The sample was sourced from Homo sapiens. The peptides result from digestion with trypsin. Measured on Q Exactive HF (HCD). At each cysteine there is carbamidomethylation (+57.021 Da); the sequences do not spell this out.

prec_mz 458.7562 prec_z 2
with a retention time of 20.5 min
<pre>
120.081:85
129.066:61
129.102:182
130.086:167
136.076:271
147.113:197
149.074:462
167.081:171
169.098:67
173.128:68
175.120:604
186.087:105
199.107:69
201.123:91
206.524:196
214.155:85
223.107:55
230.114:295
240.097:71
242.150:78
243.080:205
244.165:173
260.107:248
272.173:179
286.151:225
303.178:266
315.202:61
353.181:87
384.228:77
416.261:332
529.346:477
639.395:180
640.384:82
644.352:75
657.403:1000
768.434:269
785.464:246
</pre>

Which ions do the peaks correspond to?
657.403 = y(5) | 175.120 = y(1) | 529.346 = y(4) | 416.261 = y(3) | 768.434 = y(6)-NH3 | 303.178 = y(2) | 260.107 = b(2) | 785.464 = y(6) | 286.151 = y(2)-NH3 | 243.080 = b(2)-NH3 | 214.155 = internal-QL-CO | 640.384 = y(5)-NH3 | 242.150 = internal-QL

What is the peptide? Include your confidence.
1. MQQLIQR - 0.99

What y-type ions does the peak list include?
y1, y2, y3, y4, y5 and y6.

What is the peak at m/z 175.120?
At m/z 175.120: y(1), corresponding to the last residue (R), charge 1+.